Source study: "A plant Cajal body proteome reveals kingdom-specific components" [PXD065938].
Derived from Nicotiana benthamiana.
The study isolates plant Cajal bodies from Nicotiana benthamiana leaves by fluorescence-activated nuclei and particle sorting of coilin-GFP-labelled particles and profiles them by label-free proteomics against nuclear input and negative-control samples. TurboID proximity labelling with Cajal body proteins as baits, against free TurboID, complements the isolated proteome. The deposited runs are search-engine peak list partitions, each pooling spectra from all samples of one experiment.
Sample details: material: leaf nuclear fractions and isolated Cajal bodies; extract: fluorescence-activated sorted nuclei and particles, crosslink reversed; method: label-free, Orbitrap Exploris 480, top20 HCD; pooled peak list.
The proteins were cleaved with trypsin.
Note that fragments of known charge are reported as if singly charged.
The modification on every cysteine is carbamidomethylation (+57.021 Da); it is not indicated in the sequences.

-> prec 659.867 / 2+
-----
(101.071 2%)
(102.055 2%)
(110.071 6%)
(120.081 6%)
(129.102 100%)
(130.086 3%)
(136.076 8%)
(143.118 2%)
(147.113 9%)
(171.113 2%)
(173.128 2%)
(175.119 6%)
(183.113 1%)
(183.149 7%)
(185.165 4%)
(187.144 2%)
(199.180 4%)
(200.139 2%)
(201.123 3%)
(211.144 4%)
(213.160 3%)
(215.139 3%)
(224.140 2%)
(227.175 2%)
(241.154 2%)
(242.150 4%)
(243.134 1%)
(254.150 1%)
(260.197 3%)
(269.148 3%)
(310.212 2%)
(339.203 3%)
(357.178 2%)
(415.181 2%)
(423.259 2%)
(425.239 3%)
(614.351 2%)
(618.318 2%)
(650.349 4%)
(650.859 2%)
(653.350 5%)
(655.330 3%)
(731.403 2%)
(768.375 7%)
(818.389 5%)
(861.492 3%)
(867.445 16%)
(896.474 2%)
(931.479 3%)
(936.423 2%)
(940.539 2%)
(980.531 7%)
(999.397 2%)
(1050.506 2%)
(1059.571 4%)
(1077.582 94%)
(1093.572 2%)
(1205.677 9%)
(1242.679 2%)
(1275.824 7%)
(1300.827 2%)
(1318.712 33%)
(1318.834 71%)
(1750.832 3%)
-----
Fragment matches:
  147.113 y1 +K
  260.197 y2 +L
  423.259 y3 +Y
  653.350 y5 +TE
  768.375 y6 +D
  867.445 y7 +V
  980.531 y8 +I
  1077.582 y9 +P
  1205.677 y10 +K
  242.150 b2 +(ac)-AK
  339.203 b3 +P
  896.474 b8
  129.102 y1-18
  130.086 y1-17
  1059.571 y9-18
  224.140 b2-18
  650.859 parent-18^2
  310.212 int. PIV
  425.239 int. PIVD
  655.330 int. PIVDTE
  102.055 immonium E
  136.076 immonium Y
Leading candidate: (ac)-AKPIVDTEYLK
Match confidence: firm
PTMs: acetylation on the N-terminus; Intensity explained: 57%; Residues whose order the peaks leave open: T7-E8